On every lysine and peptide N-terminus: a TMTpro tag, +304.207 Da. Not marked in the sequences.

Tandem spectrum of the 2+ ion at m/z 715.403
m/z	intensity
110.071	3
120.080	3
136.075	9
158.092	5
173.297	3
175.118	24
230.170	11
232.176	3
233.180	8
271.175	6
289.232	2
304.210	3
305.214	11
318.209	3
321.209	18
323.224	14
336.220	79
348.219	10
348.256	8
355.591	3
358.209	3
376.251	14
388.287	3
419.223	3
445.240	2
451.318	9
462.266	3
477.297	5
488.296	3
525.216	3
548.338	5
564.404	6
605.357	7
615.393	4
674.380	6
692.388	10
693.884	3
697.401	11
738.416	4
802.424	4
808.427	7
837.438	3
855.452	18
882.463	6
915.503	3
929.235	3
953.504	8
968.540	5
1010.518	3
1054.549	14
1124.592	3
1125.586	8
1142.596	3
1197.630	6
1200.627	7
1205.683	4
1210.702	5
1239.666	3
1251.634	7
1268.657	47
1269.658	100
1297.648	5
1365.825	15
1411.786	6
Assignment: ATAGSYISSLR [99%]
Calculated monoisotopic mass: 1428.7897 Da | Bonds covered: 9 of 10 | Residues whose order the peaks leave open: none
What each peak is:
175.118 y(1) +R
462.266 y(4) +SSL
738.416 y(6) +YI
882.463 y(8) +GS
953.504 y(9) +A
1054.549 y(10) +T
376.251 b(1) +A
477.297 b(2) +T
548.338 b(3) +A
605.357 b(4) +G
692.388 b(5) +S
855.452 b(6) +Y
968.540 b(7) +I
1142.596 b(9) +SS
158.092 y(1)-NH3
271.175 y(2)-NH3
358.209 y(3)-NH3
445.240 y(4)-NH3
808.427 y(7)-NH3
674.380 b(5)-H2O
837.438 b(6)-H2O
1124.592 b(9)-H2O
348.256 a(1)
136.075 imm. Y
305.214 cleaved tag

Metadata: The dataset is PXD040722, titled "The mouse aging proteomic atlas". Sample species: Mus musculus. Experimental condition: strain: C57BL/6J; genotype: wild type; mixed in run: ages 6, 15, 24 and 30 months. Proteolytic enzyme: trypsin. Instrument used: Orbitrap Fusion Lumos.